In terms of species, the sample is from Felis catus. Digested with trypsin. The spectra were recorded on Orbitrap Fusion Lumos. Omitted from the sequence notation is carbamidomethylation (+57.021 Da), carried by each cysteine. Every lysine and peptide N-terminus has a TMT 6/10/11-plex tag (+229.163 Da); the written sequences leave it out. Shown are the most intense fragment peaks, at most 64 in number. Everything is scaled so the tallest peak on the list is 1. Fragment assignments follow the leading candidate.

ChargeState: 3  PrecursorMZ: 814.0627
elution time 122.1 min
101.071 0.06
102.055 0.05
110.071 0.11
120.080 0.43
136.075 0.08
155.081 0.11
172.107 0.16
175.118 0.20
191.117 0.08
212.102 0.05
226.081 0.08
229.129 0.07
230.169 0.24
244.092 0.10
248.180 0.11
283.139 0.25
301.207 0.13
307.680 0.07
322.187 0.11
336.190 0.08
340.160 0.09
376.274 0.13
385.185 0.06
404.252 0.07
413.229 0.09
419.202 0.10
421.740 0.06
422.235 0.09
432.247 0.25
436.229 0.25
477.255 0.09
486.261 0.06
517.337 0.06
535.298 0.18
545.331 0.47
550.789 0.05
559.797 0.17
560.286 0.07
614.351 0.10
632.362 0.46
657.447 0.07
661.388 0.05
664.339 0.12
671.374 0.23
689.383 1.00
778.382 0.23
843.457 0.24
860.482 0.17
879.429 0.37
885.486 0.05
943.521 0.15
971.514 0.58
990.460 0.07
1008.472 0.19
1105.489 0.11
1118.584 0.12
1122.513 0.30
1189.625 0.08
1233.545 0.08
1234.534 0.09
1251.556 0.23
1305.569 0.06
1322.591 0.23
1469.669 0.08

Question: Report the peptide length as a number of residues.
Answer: Peptide length = 20 residues.

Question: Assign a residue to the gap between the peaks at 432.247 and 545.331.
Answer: Taking the difference yields 113.084, in agreement with leucine or isoleucine (L/I), residue mass 113.084.

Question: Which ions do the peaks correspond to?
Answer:
y1: 175.118
y2: 322.187
y3: 436.229
y4: 535.298
y5: 664.339
y6: 778.382
y7: 879.429
y8: 1008.472
y9: 1122.513
y10: 1251.556
y11: 1322.591
y12: 1469.669
b1: 301.207
b2: 432.247
b3: 545.331
b4: 632.362
b5: 689.383
b7: 843.457
b8: 971.514
b9: 1118.584
b10: 1189.625
y3-NH3: 419.202
y8-H2O: 990.460
y9-NH3: 1105.489
y10-H2O: 1233.545
y10-NH3: 1234.534
y11-NH3: 1305.569
b4-H2O: 614.351
b5-H2O: 671.374
a2: 404.252
a3: 517.337
a5: 661.388
a8: 943.521
int GP: 155.081
int GPG: 212.102
int EN-H2O: 226.081
int EN: 244.092
int PGQ: 283.139
int GPGQ: 340.160
immonium Q: 101.071
immonium E: 102.055
immonium F: 120.080
whole tag: 230.169

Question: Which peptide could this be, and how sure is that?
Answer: AMLSGPGQFAENETNEVNFR
Estimated confidence: 99%

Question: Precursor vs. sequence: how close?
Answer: theoretical_mz=814.0637; error=-1.2 ppm.

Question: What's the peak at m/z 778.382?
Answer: m/z 778.382, ion y6, the last 6 residues (NEVNFR), charge 1+.

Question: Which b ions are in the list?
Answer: b1, b2, b3, b4, b5, b7, b8, b9 and b10.